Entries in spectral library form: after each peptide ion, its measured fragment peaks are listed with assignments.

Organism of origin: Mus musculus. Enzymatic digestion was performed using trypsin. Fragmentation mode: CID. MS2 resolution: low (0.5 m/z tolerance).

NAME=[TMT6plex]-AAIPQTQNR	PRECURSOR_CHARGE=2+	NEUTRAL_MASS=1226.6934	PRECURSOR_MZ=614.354
230.2, 13
272.1, 3 [y2-NH3]
273.2, 5 [a1]
301.2, 14 [b1]
343.2, 1
344.1, 5 [a2]
371.0, 1
372.2, 45 [b2]
373.1, 3 [b2+i]
383.1, 1
400.2, 2
406.2, 2
417.2, 1
457.2, 14 [a3]
458.1, 1
484.1, 2
485.2, 95 [b3]
486.2, 7 [b3+i]
499.6, 2
501.2, 4 [y4-NH3]
509.9, 3
516.1, 1
518.1, 4 [y4]
519.1, 1 [y4+i]
527.2, 1
542.3, 1
552.1, 1
558.6, 7
559.2, 4
560.5, 1
569.2, 2
572.1, 6
579.1, 9
579.9, 2
582.2, 3 [b4]
583.4, 2
584.3, 2
586.2, 1
586.9, 2
587.7, 3
588.3, 1
592.1, 12
593.1, 22
596.3, 4
597.1, 4
598.9, 2
600.1, 1
602.4, 1
605.6, 50 [precursor-H2O^2]
608.4, 2
646.2, 2
683.0, 3
691.1, 1
692.2, 1
709.0, 5
710.2, 11 [b5]
711.5, 1
726.1, 10 [y6-NH3]
727.1, 2 [y6-NH3+i]
743.1, 100 [y6]
744.2, 14 [y6+i]
767.2, 1
793.4, 1
811.3, 5 [b6]
856.2, 15 [y7]
857.3, 3 [y7+i]
921.4, 2
926.7, 2
927.4, 28 [y8]
939.2, 6 [b7]
940.3, 1 [b7+i]
998.5, 12
1053.5, 10 [b8]
1055.1, 2
1069.3, 8
1070.2, 15
1071.3, 11
1072.3, 9
1073.4, 11
1074.4, 2
$$$$
Probability correct: 99%

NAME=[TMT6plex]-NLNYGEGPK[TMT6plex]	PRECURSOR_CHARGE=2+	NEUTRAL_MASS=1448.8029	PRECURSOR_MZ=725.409
230.2, 4
344.2, 9 [b1]
376.3, 6 [y1]
429.3, 4 [a2]
457.3, 7 [b2]
473.3, 8 [y2]
474.3, 1 [y2+i]
502.9, 2
512.2, 2
529.2, 1
530.2, 36 [y3]
531.1, 4 [y3+i]
571.2, 14 [b3]
572.2, 1 [b3+i]
605.3, 1
641.3, 2
646.3, 3
648.3, 3
659.3, 3 [y4]
661.0, 2
664.1, 2
671.5, 2
672.8, 9
674.9, 1
678.6, 2
679.6, 1
681.1, 2
682.4, 2
683.5, 3
689.6, 4
690.5, 5
692.1, 2
693.5, 8
694.5, 2
695.4, 6
696.3, 2
697.3, 2
698.4, 6 [y5-H2O]
699.2, 6 [y5-NH3]
700.1, 2 [y5-NH3+i]
700.9, 4
701.6, 2
702.5, 3
704.1, 19
706.1, 7
707.3, 10
708.4, 7
709.8, 3
710.5, 3
711.2, 2
713.4, 3
714.3, 6
716.7, 100 [precursor-H2O^2]
718.4, 1
719.3, 4
734.3, 12 [b4]
735.4, 2 [b4+i]
743.1, 3
746.5, 1
747.7, 1
749.8, 3
768.6, 4
782.1, 2
783.2, 3
791.3, 5 [b5]
818.7, 2
822.2, 1
829.2, 2
834.1, 2
838.0, 5
869.1, 1
879.3, 12 [y6]
880.1, 6
892.2, 3
903.2, 2
914.9, 1
915.8, 1
920.3, 37 [b6]
921.4, 4 [b6+i]
937.1, 2
964.0, 1
977.4, 10 [b7]
993.4, 14 [y7]
994.4, 1 [y7+i]
1008.4, 2
1009.5, 2
1010.6, 1
1074.3, 2
1092.4, 2
1106.4, 8 [y8]
1203.5, 1
1220.4, 7
1274.6, 2
1275.7, 2
1277.7, 2
1291.5, 7
1292.5, 14
1293.6, 2
1294.4, 5
1295.5, 9
$$$$
Probability correct: 99%

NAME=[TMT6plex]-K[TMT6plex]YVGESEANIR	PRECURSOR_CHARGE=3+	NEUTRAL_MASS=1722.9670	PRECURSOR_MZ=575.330
175.2, 4 [y1]
230.2, 7
276.1, 8
280.2, 3
294.3, 8 [b1^2]
333.3, 9
361.8, 14
375.7, 28 [b2^2]
376.4, 20
385.0, 3
411.3, 29
413.2, 14
423.7, 3
425.3, 34 [b3^2]
431.5, 3
437.6, 22
450.0, 3
453.9, 9 [b4^2]
470.7, 10
473.2, 29 [y4]
474.3, 4 [y4+i]
495.3, 8
503.1, 4
504.3, 9
505.3, 12
506.3, 15
517.3, 4
518.2, 36 [b5^2]
519.1, 4
521.3, 3
523.0, 3
526.1, 6
530.0, 10
536.1, 3
537.8, 4
538.7, 7
540.3, 35
543.3, 3
544.0, 3
544.8, 6
547.0, 3
548.2, 6
549.3, 6
552.5, 3
553.7, 21
555.3, 5
557.1, 11
558.4, 15
560.4, 8
561.7, 16 [b6^2]
563.1, 13
564.0, 6
564.8, 6
565.4, 5
566.4, 31
568.7, 5
569.5, 41
602.3, 3 [y5]
610.0, 3
612.3, 10
617.2, 4
626.2, 61 [b7^2]
627.0, 3
661.8, 23 [b8^2]
665.5, 17
666.7, 3
670.0, 4
674.8, 7
689.2, 17 [y6]
690.2, 3 [y6+i]
695.1, 3
704.8, 4
710.0, 4
713.1, 4
718.1, 5
718.9, 98 [b9^2]
734.3, 3
747.8, 14
761.3, 5
766.4, 8 [b10-H2O^2]
775.4, 30 [b10^2]
783.8, 98
785.1, 100
818.4, 3 [y7]
831.2, 4
856.4, 3
857.4, 11
874.4, 3
875.3, 31 [y8]
876.2, 7 [y8+i]
899.2, 5
920.2, 3
960.2, 3
974.4, 8 [y9]
991.3, 5
992.3, 3
993.2, 4
994.3, 5
995.4, 7
1137.2, 5
$$$$
Probability correct: 99%

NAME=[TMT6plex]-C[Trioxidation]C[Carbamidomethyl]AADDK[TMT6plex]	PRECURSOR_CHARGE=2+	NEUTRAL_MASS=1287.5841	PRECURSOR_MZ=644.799
230.2, 6
235.1, 6
273.3, 7
313.2, 8
345.2, 3
350.2, 11
358.8, 51
376.3, 34 [y1]
377.1, 4 [y1+i]
381.1, 13 [b1]
415.4, 9
459.2, 12
491.3, 33 [y2]
498.4, 4
505.3, 11
507.3, 37
521.2, 9
527.3, 40
530.7, 6
539.5, 4
541.1, 43 [b2]
553.8, 18
559.6, 85
567.9, 16
572.3, 4
573.1, 3
577.3, 7
583.5, 53
588.3, 14 [y3-H2O]
590.5, 5
592.1, 12
594.6, 4
595.7, 6
600.4, 31
602.2, 4
603.7, 6
606.2, 100 [y3]
607.2, 11 [y3+i]
609.6, 5
612.1, 98 [b3]
613.2, 11 [b3+i]
615.2, 5
618.1, 4
619.3, 21
620.3, 7
621.1, 23
622.2, 4
626.6, 11
628.3, 5
629.3, 16
630.5, 6
631.9, 14
633.6, 6
635.8, 83 [precursor-H2O^2]
640.6, 6
655.3, 4
657.8, 18
658.6, 4
659.3, 4 [y4-H2O]
677.2, 49 [y4]
678.2, 3 [y4+i]
683.2, 73 [b4]
684.0, 9 [b4+i]
689.3, 25
691.4, 9
700.3, 12
712.6, 5
713.4, 29
716.2, 36
717.2, 8
718.2, 6
721.6, 9
722.4, 6
734.4, 11
744.7, 8
748.3, 37 [y5]
768.3, 4
773.2, 3
782.4, 57
783.6, 4
790.4, 21
798.3, 19 [b5]
806.5, 4
807.3, 6
808.2, 5
828.1, 3
829.3, 44
830.5, 12
839.0, 59
862.5, 28
874.3, 5
885.5, 6
900.4, 47
901.6, 9
908.5, 22 [y6]
913.3, 16 [b6]
917.0, 14
922.0, 4
930.0, 3
931.0, 75
$$$$
Probability correct: 90%